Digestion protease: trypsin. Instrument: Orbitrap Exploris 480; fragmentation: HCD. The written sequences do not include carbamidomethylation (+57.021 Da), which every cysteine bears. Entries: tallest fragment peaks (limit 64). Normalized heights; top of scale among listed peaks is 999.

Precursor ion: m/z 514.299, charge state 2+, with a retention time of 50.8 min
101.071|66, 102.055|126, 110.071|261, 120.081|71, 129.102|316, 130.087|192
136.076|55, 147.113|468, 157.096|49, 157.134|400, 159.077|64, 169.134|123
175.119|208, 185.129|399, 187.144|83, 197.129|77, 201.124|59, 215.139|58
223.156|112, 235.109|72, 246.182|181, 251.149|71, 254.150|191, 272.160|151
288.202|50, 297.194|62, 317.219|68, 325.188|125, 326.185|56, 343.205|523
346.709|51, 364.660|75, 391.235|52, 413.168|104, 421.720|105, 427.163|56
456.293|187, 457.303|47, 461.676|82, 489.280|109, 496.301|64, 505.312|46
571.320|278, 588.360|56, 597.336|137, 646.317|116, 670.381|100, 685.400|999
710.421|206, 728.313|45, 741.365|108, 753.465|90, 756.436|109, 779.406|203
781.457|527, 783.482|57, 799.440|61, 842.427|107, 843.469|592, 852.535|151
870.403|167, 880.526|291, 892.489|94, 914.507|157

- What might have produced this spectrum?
  LASAPVSVQR, probability 99%

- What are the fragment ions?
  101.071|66 [imm. Q], 102.055|126 [unassigned], 110.071|261 [unassigned], 120.081|71 [unassigned], 129.102|316 [unassigned], 130.087|192 [unassigned]
136.076|55 [unassigned], 147.113|468 [unassigned], 157.096|49 [unassigned], 157.134|400 [a2], 159.077|64 [internal AS], 169.134|123 [internal PV-CO]
175.119|208 [y1], 185.129|399 [b2], 187.144|83 [unassigned], 197.129|77 [internal PV], 201.124|59 [unassigned], 215.139|58 [unassigned]
223.156|112 [unassigned], 235.109|72 [unassigned], 246.182|181 [unassigned], 251.149|71 [unassigned], 254.150|191 [b3-H2O], 272.160|151 [b3]
288.202|50 [unassigned], 297.194|62 [unassigned], 317.219|68 [unassigned], 325.188|125 [b4-H2O], 326.185|56 [unassigned], 343.205|523 [y6++]
346.709|51 [unassigned], 364.660|75 [unassigned], 391.235|52 [unassigned], 413.168|104 [unassigned], 421.720|105 [unassigned], 427.163|56 [unassigned]
456.293|187 [unassigned], 457.303|47 [unassigned], 461.676|82 [unassigned], 489.280|109 [y4], 496.301|64 [unassigned], 505.312|46 [unassigned]
571.320|278 [y5-NH3], 588.360|56 [unassigned], 597.336|137 [unassigned], 646.317|116 [unassigned], 670.381|100 [unassigned], 685.400|999 [y6]
710.421|206 [unassigned], 728.313|45 [unassigned], 741.365|108 [unassigned], 753.465|90 [unassigned], 756.436|109 [y7], 779.406|203 [unassigned]
781.457|527 [unassigned], 783.482|57 [unassigned], 799.440|61 [unassigned], 842.427|107 [unassigned], 843.469|592 [y8], 852.535|151 [unassigned]
870.403|167 [unassigned], 880.526|291 [unassigned], 892.489|94 [unassigned], 914.507|157 [y9]
Further peaks fit a co-eluting peptide: RLPETLAVK [z=2] - y1 at 147.11, y2 at 246.18, y3 at 317.22, b5 at 597.34, b6 at 710.42, b7 at 781.46, b8 at 880.53